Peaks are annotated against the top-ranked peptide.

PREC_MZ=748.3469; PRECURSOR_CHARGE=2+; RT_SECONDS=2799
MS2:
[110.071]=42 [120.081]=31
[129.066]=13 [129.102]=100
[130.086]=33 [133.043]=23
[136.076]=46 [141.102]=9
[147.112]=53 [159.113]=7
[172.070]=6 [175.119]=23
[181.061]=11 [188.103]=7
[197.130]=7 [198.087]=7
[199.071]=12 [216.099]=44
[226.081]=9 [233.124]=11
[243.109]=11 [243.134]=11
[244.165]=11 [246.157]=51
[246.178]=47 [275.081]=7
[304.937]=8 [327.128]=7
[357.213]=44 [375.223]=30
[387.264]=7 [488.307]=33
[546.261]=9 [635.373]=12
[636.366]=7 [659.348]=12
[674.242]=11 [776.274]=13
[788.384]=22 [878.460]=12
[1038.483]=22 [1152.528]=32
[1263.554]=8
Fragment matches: 147.112 is y(1) +K, 246.178 is y(2) +V, 375.223 is y(3) +E, 488.307 is y(4) +L, 635.373 is y(5) +F, 878.460 is y(7) +EN, 1038.483 is y(8) +C[Carbamidomethyl], 1152.528 is y(9) +N, 216.099 is b(2) +TN, 129.102 is y(1)-H2O, 130.086 is y(1)-NH3, 357.213 is y(3)-H2O, 1263.554 is y(10)-NH3, 198.087 is b(2)-H2O, 199.071 is b(2)-NH3, 327.128 is b(3)-NH3, 188.103 is a(2), 243.109 is int(NQ), 243.134 is int(LE), 275.081 is int(NC[Carbamidomethyl]), 120.081 is immonium F, 133.043 is immonium C(cam)
Potential peptides:
1) TNQNC[Carbamidomethyl]ENFLEVK | strong
2) TNQNC[Carbamidomethyl]ENFIEVK | very weak
Leucine and isoleucine cannot be told apart here.
PTMs: carbamidomethylation on C5
Bond coverage: 9 of 11
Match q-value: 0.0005
Observed mass: 1494.679 Da

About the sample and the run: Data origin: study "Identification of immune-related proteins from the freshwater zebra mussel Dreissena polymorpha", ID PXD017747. The sample was taken from Dreissena polymorpha. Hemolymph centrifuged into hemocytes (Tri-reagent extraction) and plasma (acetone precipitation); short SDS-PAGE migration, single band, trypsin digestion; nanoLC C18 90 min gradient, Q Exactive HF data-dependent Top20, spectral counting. The digestion used trypsin. The instrument used was Q Exactive HF.